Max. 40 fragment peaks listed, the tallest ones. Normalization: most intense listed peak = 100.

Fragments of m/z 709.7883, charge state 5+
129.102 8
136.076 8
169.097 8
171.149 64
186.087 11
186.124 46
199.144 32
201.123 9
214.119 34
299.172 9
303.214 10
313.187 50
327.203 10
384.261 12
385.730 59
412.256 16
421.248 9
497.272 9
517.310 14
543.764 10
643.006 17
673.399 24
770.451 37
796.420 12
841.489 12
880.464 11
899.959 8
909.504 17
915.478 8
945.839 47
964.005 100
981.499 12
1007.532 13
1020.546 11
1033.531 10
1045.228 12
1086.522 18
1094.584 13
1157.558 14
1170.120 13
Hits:
* VVNVLGQPVDGKGEIIPAGYRPIESDAPGVVDRK | probable
PTMs: none | Chemical formula: C157H258N44O49 | Precursor mass error: +0.1 ppm | Share of listed intensity explained: 85% | Cleavages seen: 15 of 33 | From protein: ATP synthase subunit alpha (atpA, A0A857DK31) | Protein's organism: Dehalobacter restrictus | Precursor neutral mass: 3543.905 Da | Order taken from the database: G6-Q7, P8-V9, D10-K12, G13-I15, A18-D26, G29-V30, V31-D32, R33-K34
Fragment matches: 129.10 is y1-H2O | 136.08 is Y immonium | 169.10 is PA internal | 171.15 is a2 | 186.09 is GQ internal | 186.12 is GK internal | 199.14 is b2 | 214.12 is VN internal | 299.17 is LGQ internal | 303.21 is y2 | 313.19 is b3 | 327.20 is NVL internal | 384.26 is a4 | 385.73 is y7²⁺ | 412.26 is b4 | 421.25 is y8²⁺ | 497.27 is PVDGK internal | 517.31 is y4 | 643.01 is y18³⁺ | 673.40 is y6 | 770.45 is y7 | 841.49 is y8 | 880.46 is y25³⁺ | 915.48 is y17²⁺ | 945.84 is y27³⁺ | 964.01 is y18²⁺ | 1007.53 is y29³⁺ | 1020.55 is y19²⁺ | 1045.23 is y30³⁺ | 1170.12 is y22²⁺

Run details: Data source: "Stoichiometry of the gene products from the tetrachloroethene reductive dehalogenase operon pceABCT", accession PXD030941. Material from Dehalobacter restrictus was analysed. Proteolytic enzyme: trypsin. Instrument: Orbitrap Exploris 480, HCD.